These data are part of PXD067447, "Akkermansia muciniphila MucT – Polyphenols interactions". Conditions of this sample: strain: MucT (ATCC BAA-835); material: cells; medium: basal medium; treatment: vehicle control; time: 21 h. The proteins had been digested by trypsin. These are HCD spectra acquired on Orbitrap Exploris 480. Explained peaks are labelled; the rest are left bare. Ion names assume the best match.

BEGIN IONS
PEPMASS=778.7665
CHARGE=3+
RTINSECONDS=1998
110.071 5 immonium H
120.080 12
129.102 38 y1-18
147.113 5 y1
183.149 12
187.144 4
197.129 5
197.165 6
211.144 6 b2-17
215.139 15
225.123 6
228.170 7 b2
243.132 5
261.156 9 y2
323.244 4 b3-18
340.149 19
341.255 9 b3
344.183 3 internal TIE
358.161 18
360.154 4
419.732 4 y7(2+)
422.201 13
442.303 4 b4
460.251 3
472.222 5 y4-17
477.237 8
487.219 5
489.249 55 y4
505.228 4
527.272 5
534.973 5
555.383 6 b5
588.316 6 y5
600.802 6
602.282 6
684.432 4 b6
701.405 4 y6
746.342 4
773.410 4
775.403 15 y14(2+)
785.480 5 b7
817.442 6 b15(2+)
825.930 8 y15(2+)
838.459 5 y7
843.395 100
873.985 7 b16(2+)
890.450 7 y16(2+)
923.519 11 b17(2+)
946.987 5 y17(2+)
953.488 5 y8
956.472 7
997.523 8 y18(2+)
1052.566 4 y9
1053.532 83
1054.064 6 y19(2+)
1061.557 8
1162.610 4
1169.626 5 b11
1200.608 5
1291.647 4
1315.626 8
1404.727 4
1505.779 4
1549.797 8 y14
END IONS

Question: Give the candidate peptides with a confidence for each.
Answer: KVITIETPTGELVDHLVPMNK (near certain)